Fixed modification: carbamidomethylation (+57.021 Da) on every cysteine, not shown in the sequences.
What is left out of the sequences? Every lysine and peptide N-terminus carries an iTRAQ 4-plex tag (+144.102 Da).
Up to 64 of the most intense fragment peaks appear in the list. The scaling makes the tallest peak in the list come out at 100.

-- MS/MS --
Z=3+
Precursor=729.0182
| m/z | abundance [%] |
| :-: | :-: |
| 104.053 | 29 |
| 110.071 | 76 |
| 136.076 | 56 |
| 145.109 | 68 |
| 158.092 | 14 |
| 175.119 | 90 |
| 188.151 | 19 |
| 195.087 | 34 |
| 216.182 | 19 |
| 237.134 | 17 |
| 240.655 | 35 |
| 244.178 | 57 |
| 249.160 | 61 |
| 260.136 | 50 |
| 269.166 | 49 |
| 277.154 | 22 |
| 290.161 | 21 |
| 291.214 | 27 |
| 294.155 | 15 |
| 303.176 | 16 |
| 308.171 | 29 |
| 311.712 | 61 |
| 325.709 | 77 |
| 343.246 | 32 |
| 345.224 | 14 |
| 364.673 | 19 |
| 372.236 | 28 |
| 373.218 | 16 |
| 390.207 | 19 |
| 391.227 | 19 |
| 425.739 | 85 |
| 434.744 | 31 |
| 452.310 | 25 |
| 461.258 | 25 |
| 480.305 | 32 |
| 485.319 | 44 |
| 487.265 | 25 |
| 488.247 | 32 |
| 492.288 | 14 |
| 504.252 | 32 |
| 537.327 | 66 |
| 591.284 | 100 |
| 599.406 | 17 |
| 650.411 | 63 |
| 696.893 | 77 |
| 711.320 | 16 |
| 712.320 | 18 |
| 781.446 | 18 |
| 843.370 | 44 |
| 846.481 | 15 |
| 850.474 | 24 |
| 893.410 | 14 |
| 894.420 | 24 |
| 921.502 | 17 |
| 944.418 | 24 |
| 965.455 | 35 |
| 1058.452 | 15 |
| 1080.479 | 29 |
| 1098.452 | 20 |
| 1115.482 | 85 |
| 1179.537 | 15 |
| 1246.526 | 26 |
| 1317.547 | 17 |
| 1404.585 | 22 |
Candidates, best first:
1. VVHGLMSAMGNTDHSNSQR 0.99
Mods: only the fixed ones | Calculated mass: 2184.0286 Da | Mass error: +1.9 ppm | Backbone bonds with an ion: 18 of 18 | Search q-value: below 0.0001 | Species: Mus musculus | Measured neutral mass: 2184.033 Da
Marked peaks: y1 at 175.119; y2 at 303.176; y3 at 390.207; y4 at 504.252; y5 at 591.284; y6++ at 364.673; y7 at 843.370; y8 at 944.418; y9 at 1058.452; y10 at 1115.482; y11 at 1246.526; y12 at 1317.547; y13 at 1404.585; b1 at 244.178; b2 at 343.246; b3 at 480.305; b3++ at 240.655; b4 at 537.327; b4++ at 269.166; b5 at 650.411; b5++ at 325.709; b6 at 781.446; b6++ at 391.227; b7++ at 434.744; y1-NH3 at 158.092; y6-NH3 at 711.320; y10-NH3 at 1098.452; b7-H2O at 850.474; b7-H2O++ at 425.739; b8-H2O at 921.502; b8-H2O++ at 461.258; a1 at 216.182; a3 at 452.310; int. HG at 195.087; int. VH at 237.134; int. VHG at 294.155; int. HGL at 308.171; imm. M at 104.053; imm. H at 110.071; cleaved tag at 145.109

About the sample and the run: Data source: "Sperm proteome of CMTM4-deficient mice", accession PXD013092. This one is from Mus musculus. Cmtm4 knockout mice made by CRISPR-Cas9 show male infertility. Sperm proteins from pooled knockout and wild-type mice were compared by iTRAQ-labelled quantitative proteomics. The sample: material: sperm; itraq mix: Cmtm4 knockout and wild type. The peptides come from proteins digested with trypsin. Instrument = Q Exactive.